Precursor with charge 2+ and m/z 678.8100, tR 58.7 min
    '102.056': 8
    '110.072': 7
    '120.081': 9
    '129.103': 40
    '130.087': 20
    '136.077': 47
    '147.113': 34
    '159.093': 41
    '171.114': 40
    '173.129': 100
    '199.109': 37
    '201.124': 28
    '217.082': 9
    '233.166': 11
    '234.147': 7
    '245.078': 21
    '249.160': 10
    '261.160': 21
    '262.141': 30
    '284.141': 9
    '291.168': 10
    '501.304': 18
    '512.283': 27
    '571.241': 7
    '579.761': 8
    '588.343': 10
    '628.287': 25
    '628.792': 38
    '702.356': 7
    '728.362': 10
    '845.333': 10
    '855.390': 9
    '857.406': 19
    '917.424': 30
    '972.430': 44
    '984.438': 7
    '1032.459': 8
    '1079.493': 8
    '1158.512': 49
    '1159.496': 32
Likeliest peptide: TPWDETDHIDK
Estimated confidence: 99%
Other contenders: none
Monoisotopic mass: 1355.5994 Da
Mass error: +4.5 ppm
Protein: Rho GTPase-activating protein 5 (ARHGAP5, Q13017)
Species: Homo sapiens
Neutral mass: 1355.605 Da
Order taken from the database: T6-D7, H8-I9
Ion assignments: 102.056: immonium E, 110.072: immonium H, 129.103: y1-H2O, 130.087: y1-NH3, 147.113: y1, 159.093: immonium W, 171.114: a2, 199.109: b2, 217.082: internal TD, 245.078: internal DE, 262.141: y2, 284.141: internal PW, 512.283: y4, 571.241: y9-NH3++, 579.761: y9++, 628.287: y10++, 628.792: y10++ isotope, 728.362: y6, 845.333: b7, 857.406: y7, 972.430: y8, 1158.512: y9

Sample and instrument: Species: Homo sapiens. Digest: trypsin. Tandem mass spectra were obtained by HCD.